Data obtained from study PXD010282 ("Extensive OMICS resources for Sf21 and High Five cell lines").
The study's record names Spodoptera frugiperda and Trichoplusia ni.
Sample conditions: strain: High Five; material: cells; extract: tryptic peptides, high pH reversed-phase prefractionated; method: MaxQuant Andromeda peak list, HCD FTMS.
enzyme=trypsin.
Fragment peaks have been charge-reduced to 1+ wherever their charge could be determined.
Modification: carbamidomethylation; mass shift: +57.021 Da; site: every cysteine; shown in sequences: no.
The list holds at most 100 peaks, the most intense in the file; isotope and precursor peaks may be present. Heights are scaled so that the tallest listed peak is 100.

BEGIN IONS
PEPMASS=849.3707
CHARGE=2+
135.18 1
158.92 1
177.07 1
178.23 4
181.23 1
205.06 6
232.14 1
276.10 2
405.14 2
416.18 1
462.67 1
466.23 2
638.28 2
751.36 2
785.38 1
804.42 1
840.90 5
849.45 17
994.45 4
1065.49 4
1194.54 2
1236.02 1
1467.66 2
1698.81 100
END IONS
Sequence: M[Oxidation]GAEVEADQLGDEW[Trp->Kynurenin]K (0.90)
Modifications: oxidation on M1 and oxidation to kynurenine on W14
Formula: C70H108N18O29S
Precursor mass error: +1.1 ppm
Backbone bonds with an ion: 9 of 14
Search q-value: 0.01
Measured neutral mass: 1696.727 Da
Order taken from the database: M1-G2, D8-Q9, G11-D12, E13-K15
Explained peaks: a2 = 177.07; b2 = 205.06; b3 = 276.10; b4 = 405.14; y3 = 466.23; y5 = 638.28; y6 = 751.36; y8 = 994.45; y9 = 1065.49; y10 = 1194.54